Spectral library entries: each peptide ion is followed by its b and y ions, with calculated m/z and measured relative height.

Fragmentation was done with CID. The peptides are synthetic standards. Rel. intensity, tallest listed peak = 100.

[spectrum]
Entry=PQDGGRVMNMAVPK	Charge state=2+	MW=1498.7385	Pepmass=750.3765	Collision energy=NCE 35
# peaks
[226.1186,6] <b2>
[244.1656,19] <y2>
[341.1456,4] <b3>
[343.2340,3] <y3>
[398.1670,1] <b4>
[414.2711,2] <y4>
[421.2029,1] <b8 2+>
[445.2354,1] <y8 2+>
[455.1885,1] <b5>
[478.2244,2] <b9 2+>
[523.2859,2] <y9 2+>
[543.7446,2] <b10 2+>
[545.3116,2] <y5>
[579.2631,20] <b11 2+>
[580.3074,10] <y11 2+>
[611.2896,7] <b6>
[628.7974,11] <b12 2+>
[637.8209,2] <y12 2+>
[659.3545,2] <y6>
[677.3237,6] <b13 2+>
[710.3580,4] <b7>
[790.3950,1] <y7>
[841.3985,3] <b8>
[889.4634,7] <y8>
[955.4414,2] <b9>
[1045.5646,2] <y9>
[1086.4819,3] <b10>
[1102.5859,1] <y10>
[1157.5190,10] <b11>
[1159.6074,8] <y11>
[1256.5874,100] <b12>
[1274.6344,2] <y12>
[1353.6403,1] <b13>
[1402.6930,1] <y13>

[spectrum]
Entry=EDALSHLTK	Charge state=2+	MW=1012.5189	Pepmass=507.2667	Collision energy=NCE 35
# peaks
[147.1128,1] <y1>
[245.0768,1] <b2>
[248.1605,2] <y2>
[293.1714,1] <y5 2+>
[316.1139,1] <b3>
[327.1481,1] <b6 2+>
[349.7134,1] <y6 2+>
[361.2445,1] <y3>
[385.2320,5] <y7 2+>
[429.1980,1] <b4>
[434.2140,1] <b8 2+>
[442.7455,1] <y8 2+>
[498.3035,100] <y4>
[516.2300,1] <b5>
[585.3355,8] <y5>
[653.2889,1] <b6>
[698.4196,2] <y6>
[766.3730,1] <b7>
[769.4567,3] <y7>
[867.4207,2] <b8>
[884.4836,1] <y8>

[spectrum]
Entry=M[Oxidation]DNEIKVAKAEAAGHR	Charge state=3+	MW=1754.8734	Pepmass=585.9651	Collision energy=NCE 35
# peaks
[175.1190,6] <y1>
[185.1033,1] <y3 2+>
[220.6219,1] <y4 2+>
[256.1404,3] <y5 2+>
[263.0696,13] <b2>
[312.1779,5] <y2>
[320.6617,2] <y6 2+>
[356.1803,16] <y7 2+>
[369.1993,31] <y3>
[374.1707,1] <b6 2+>
[377.1125,8] <b3>
[420.2278,18] <y8 2+>
[423.7049,3] <b7 2+>
[440.2365,42] <y4>
[455.7463,29] <y9 2+>
[459.2235,3] <b8 2+>
[505.2805,28] <y10 2+>
[506.1552,33] <b4>
[511.2736,84] <y5>
[523.2710,17] <b9 2+>
[569.3280,29] <y11 2+>
[619.2392,17] <b5>
[623.3108,15] <b11 2+>
[625.8701,54] <y12 2+>
[640.3162,78] <y6>
[658.8294,8] <b12 2+>
[690.3913,15] <y13 2+>
[694.3480,15] <b13 2+>
[711.3533,100] <y7>
[722.8586,4] <b14 2+>
[747.3342,85] <b6>
[747.4128,85] <y14 2+>
[791.3881,41] <b15 2+>
[804.9263,34] <y15 2+>
[839.4482,16] <y8>
[846.4026,13] <b7>
[910.4854,8] <y9>
[917.4397,30] <b8>
[1009.5538,4] <y10>
[1045.5347,7] <b9>
[1116.5718,1] <b10>
[1137.6487,1] <y11>
[1245.6144,1] <b11>
[1250.7328,1] <y12>
[1444.7101,1] <b14>

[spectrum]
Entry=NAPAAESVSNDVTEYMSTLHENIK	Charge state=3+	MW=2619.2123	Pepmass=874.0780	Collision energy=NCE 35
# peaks
[252.1448,1] <y4 2+>
[260.1969,3] <y2>
[354.1772,5] <b4>
[374.2398,3] <y3>
[503.2824,4] <y4>
[536.7764,20] <y9 2+>
[554.2569,7] <b6>
[618.3081,11] <y10 2+>
[640.3413,5] <y5>
[641.2889,8] <b7>
[740.3574,39] <b8>
[753.4254,25] <y6>
[782.8875,12] <y13 2+>
[827.3893,18] <b9>
[840.4009,12] <y14 2+>
[854.4730,10] <y7>
[897.4224,49] <y15 2+>
[940.9384,62] <y16 2+>
[941.4323,30] <b10>
[941.5051,30] <y8>
[990.4726,34] <y17 2+>
[1033.9886,100] <y18 2+>
[1056.4592,3] <b11>
[1059.4758,11] <b20 2+>
[1072.5455,3] <y9>
[1134.0284,52] <y20 2+>
[1155.5277,4] <b12>
[1169.5470,21] <y21 2+>
[1237.5607,6] <b23 2+>
[1253.5919,20] <y23 2+>
[1256.5753,5] <b13>
[1385.6179,3] <b14>